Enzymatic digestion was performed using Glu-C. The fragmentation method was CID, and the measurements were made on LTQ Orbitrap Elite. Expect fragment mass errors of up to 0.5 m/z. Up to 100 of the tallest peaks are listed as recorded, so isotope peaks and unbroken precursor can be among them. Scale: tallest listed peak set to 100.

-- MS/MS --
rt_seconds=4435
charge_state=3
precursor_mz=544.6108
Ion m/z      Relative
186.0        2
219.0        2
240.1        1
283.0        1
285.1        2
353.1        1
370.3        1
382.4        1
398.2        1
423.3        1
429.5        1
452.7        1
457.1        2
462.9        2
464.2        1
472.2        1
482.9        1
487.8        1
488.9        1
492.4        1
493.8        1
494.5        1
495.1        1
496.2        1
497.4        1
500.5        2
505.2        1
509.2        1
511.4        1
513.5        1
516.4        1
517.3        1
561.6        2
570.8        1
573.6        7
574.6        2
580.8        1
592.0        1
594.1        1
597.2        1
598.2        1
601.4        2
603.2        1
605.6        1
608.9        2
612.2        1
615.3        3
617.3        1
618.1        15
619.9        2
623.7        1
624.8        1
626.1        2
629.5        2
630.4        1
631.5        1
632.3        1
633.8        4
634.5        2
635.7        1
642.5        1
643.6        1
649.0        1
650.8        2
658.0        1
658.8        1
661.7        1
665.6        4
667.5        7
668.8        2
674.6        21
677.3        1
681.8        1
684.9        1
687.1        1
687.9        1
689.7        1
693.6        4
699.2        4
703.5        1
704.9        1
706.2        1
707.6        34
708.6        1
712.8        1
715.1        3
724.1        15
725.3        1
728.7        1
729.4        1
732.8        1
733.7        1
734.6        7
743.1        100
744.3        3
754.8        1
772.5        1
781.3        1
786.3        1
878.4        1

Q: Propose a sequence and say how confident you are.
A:
1) ANVLISRPHDYFAE | secure, 99%

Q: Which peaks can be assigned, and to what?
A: b2+ (186.0) | b3+ (285.1) | y10-H2O++ (608.9) | y10++ (618.1) | b11++ (633.8) | y11++ (674.6) | b12++ (707.6) | y12++ (724.1) | b13++ (743.1)

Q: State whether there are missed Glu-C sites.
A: None were missed.